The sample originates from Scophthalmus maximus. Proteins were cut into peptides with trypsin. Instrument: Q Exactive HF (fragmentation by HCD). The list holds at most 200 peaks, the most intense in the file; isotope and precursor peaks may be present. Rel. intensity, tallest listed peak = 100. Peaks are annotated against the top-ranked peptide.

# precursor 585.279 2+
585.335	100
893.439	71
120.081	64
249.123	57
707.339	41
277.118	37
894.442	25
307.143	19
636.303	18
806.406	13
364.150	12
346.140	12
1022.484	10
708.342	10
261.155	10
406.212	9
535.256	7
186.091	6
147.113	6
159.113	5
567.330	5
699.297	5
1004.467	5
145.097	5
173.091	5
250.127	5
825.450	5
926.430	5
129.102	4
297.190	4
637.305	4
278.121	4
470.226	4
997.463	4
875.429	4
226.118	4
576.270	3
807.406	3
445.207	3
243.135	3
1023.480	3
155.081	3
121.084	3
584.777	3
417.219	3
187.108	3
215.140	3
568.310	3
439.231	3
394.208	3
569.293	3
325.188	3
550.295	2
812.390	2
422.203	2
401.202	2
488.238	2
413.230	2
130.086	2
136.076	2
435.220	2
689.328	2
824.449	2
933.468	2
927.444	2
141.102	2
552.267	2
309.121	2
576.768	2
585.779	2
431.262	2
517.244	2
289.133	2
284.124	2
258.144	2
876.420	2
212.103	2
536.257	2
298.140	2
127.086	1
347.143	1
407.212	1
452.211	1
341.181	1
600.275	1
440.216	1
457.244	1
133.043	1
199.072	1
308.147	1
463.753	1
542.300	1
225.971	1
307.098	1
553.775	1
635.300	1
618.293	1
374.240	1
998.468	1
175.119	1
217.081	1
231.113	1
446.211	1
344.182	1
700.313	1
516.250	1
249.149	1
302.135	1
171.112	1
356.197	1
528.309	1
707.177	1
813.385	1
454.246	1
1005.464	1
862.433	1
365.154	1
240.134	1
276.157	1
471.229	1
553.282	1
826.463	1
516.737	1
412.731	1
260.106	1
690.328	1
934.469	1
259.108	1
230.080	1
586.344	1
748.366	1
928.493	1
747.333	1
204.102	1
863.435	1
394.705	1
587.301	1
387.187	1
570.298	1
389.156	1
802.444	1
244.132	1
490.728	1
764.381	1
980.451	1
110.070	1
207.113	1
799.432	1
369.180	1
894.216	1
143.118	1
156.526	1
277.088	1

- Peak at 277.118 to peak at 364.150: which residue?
  The match is serine (S): gap 87.032, residue mass 87.032.

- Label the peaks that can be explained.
  147.113 is y1+ +K, 307.143 is y2+ +C(cam), 406.212 is y3+ +V, 535.256 is y4+ +E, 636.303 is y5+ +T, 707.339 is y6+ +A, 806.406 is y7+ +V, 893.439 is y8+ +S, 1022.484 is y9+ +E, 277.118 is b2+ +FE, 364.150 is b3+ +S, 635.300 is b6+ +VAT, 129.102 is y1-H2O+, 130.086 is y1-NH3+, 289.133 is y2-H2O+, 517.244 is y4-H2O+, 618.293 is y5-H2O+, 689.328 is y6-H2O+, 875.429 is y8-H2O+, 876.420 is y8-NH3+, 1004.467 is y9-H2O+, 259.108 is b2-H2O+, 346.140 is b3-H2O+, 445.207 is b4-H2O+, 516.250 is b5-H2O+, 249.123 is a2+, 576.270 is prec-H2O++, 143.118 is int(VA-CO), 159.113 is int(SV-CO), 171.112 is int(VA), 187.108 is int(SV), 199.072 is int(ES-H2O), 217.081 is int(ES), 240.134 is int(SVA-H2O), 258.144 is int(SVA), 260.106 is int(VC(cam)), 284.124 is int(ATE-H2O), 302.135 is int(ATE), 387.187 is int(ESVA), 401.202 is int(VATE), 120.081 is imm(F), 133.043 is imm(C(cam)), 121.084 is imm(F) M+1, 250.127 is a2+ M+1, 278.121 is b2+ M+1, 308.147 is y2+ M+1, 347.143 is b3-H2O+ M+1, 365.154 is b3+ M+1, 407.212 is y3+ M+1, 446.211 is b4-H2O+ M+1, 536.257 is y4+ M+1, 576.768 is prec-H2O++ M+1, 637.305 is y5+ M+1, 690.328 is y6-H2O+ M+1, 708.342 is y6+ M+1, 807.406 is y7+ M+1, 894.442 is y8+ M+1, 1005.464 is y9-H2O+ M+1, 1023.480 is y9+ M+1

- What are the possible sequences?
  {"FESVATEVC(cam)K": "99%"}
Likely also present: ATANIM(ox)FEEK (2+), giving 173.091 is b2+, 276.157 is y2+, 552.267 is y4+, 699.297 is y5+, 812.390 is y6+, 926.430 is y7+, 997.463 is y8+